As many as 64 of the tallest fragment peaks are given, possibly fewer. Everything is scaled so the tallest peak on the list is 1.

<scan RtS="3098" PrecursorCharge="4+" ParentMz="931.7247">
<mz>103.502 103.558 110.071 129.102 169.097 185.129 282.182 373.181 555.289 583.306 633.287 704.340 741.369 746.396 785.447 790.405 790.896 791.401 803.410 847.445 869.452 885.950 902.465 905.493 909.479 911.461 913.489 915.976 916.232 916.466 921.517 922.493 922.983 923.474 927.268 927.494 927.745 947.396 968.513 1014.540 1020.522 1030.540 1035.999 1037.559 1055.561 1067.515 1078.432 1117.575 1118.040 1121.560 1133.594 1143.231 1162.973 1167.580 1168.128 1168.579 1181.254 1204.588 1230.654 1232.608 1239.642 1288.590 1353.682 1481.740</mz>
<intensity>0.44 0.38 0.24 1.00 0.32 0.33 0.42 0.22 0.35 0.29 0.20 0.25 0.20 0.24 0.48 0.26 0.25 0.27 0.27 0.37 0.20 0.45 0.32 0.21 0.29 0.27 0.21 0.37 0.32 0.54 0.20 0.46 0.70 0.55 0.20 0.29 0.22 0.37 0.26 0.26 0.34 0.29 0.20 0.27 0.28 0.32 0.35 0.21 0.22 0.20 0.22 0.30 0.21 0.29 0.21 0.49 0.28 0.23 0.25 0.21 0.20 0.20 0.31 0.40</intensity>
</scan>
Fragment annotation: 633.29 y11 2+ | 1067.52 y19 2+ | 1167.58 y21 2+ +TV | 185.13 b2 +IA | 905.49 b10 | 1020.52 b11 +D | 1133.59 b12 +L | 746.40 b15 2+ +KET | 129.10 y1-H2O | 110.07 H immonium
Call: IAIGADHAGVDLKETVAELLKAWGHEVTDM(ox)GTMTK [0.35] or IAIGADHAGVDLKETVAELLKAWGHEVTDMGTM(ox)TK [0.25]
These differ only in where the modification sits.

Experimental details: The analysed material came from Akkermansia muciniphila ATCC BAA-835. The sample: strain: MucT (ATCC BAA-835); material: cells; medium: basal medium; treatment: vehicle control; time: 12 h. Proteolysis: trypsin. MS2 spectra: HCD, acquired on Orbitrap Exploris 480.